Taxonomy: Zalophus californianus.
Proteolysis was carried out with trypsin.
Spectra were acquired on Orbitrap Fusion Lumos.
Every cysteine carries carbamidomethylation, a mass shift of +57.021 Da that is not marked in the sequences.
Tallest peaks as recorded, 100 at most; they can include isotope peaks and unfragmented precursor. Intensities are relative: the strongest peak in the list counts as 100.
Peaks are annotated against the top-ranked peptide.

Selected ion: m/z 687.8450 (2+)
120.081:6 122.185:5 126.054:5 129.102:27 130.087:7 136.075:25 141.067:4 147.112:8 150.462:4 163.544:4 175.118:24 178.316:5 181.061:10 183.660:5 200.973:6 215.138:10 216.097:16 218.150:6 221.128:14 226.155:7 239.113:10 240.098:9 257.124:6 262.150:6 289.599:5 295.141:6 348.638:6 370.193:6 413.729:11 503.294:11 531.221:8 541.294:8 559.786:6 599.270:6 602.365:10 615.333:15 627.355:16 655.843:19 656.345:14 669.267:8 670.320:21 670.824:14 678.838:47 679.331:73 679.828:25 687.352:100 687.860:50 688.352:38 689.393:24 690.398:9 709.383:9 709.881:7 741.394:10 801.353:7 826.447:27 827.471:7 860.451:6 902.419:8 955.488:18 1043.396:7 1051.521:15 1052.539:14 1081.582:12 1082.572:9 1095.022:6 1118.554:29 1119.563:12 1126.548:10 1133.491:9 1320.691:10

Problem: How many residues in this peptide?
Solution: Length: 11 residues.

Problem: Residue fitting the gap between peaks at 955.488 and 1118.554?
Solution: The match is tyrosine (Y): gap 163.066, residue mass 163.063.

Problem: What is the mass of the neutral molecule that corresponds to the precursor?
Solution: 1373.675 Da, found by subtracting 1.00728 from the m/z and multiplying the difference by 2.

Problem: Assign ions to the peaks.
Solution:
175.12  y1
262.15  y2
503.29  y4
602.37  y5
826.45  y7
413.73  y7²⁺
955.49  y8
1118.55  y9
559.79  y9²⁺
257.12  b2
239.11  b2-H2O
240.10  b2-NH3
531.22  b4-H2O
669.27  b5-NH3
678.84  precursor-H2O²⁺
679.33  precursor-NH3²⁺
136.08  immonium Y
679.83  precursor-NH3²⁺ M+1
1119.56  y9 M+1

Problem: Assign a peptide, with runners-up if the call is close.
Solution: QQYEHSVQISR, high

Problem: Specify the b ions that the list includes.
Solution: b2.

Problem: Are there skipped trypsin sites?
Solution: It has none.

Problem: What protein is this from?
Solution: SEC14-like protein 2 isoform X1 (SEC14L2, A0A6J2BJI3), residues 279 to 289.

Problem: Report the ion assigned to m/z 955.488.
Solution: m/z 955.488 = y8; the last 8 residues (EHSVQISR), charge 1+.